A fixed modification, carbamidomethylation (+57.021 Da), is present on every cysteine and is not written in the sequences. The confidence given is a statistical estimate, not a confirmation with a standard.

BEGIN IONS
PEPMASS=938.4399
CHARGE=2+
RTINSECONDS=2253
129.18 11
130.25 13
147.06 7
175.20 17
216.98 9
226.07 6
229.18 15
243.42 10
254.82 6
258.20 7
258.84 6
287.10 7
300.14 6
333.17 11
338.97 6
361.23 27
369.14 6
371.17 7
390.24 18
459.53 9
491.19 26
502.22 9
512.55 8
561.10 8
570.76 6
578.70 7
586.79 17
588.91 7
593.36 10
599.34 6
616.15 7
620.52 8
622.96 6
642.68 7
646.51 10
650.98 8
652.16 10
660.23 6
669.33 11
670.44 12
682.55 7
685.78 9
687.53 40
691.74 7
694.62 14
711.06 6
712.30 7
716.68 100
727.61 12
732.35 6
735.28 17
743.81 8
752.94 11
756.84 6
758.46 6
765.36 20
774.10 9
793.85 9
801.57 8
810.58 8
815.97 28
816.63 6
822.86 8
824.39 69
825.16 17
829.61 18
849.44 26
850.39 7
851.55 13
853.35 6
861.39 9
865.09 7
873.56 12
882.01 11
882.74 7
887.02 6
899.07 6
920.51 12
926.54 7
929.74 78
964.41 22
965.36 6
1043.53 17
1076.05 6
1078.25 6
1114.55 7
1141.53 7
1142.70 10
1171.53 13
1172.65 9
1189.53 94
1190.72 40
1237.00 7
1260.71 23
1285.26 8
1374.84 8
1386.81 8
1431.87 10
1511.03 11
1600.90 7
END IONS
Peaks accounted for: y1 at 147.06, y3 at 333.17, y4 at 390.24, y5 at 491.19, y7 at 735.28, y8 at 849.44, y9 at 964.41, y11 at 1189.53, y12 at 1260.71, y13 at 1374.84, y14 at 1431.87, y14++ at 716.68, y15++ at 774.10, y16++ at 824.39, y17++ at 882.01, b2 at 229.18, b5 at 502.22, b6 at 616.15, b7 at 687.53, b11 at 1141.53, b16 at 1600.90, y1-H2O at 129.18, y2-H2O at 258.20, y11-H2O at 1171.53, b6-NH3 at 599.34, b7-H2O at 669.33, b7-NH3 at 670.44, p-H2O++ at 929.74, y8 isotope at 850.39, y9 isotope at 965.36, y11-H2O isotope at 1172.65, y11 isotope at 1190.72
Candidate sequences:
1. IDTDGNAPKDNPFTGGEK (99%)
PTMs: none
Molecular formula: C79H122N22O31
Mass error: +0.3 ppm
Bond coverage: 15 of 17
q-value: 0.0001
Observed mass: 1874.865 Da
Residues the ladder does not order: P8-K9, P12-F13

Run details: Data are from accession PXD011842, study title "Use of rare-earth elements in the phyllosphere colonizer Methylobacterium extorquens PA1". Sampled organism(s): Methylorubrum extorquens PA1. The sample was digested using trypsin. Which instrument and fragmentation? Orbitrap Fusion and HCD. Expect fragment mass errors of up to 0.5 m/z.